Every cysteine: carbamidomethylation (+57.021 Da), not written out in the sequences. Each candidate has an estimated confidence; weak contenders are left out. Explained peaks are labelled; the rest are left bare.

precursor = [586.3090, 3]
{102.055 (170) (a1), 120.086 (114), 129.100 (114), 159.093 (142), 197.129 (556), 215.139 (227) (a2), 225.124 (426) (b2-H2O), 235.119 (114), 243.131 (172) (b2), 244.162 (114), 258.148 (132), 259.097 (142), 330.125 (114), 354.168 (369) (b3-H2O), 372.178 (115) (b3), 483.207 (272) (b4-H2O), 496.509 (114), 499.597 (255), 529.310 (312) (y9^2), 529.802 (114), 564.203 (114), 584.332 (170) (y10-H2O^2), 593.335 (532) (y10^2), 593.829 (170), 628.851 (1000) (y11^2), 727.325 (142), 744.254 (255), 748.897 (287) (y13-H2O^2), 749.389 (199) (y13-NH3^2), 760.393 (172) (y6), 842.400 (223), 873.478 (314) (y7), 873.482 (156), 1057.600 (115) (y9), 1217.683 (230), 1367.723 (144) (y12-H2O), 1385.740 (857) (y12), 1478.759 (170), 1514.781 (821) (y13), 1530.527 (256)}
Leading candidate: ELEEAQALLQEAEKR
Posterior probability: 99%
Monoisotopic mass: 1755.9003 Da | Matched intensity: 64% | Bonds covered: 7 of 14 | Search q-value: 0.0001 | Protein's organism: Actinidia chinensis | Residues whose order the peaks leave open: E1-L2, A7-L8, Q10-R15

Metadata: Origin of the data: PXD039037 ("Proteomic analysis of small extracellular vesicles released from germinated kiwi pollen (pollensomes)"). Organism of origin: Actinidia chinensis. Sample conditions: material: extracellular vesicles from pollen; treatment: germinated pollen; medium: germination medium (10% sucrose, boric acid, calcium nitrate). The protease here was trypsin. MS used: TripleTOF 6600.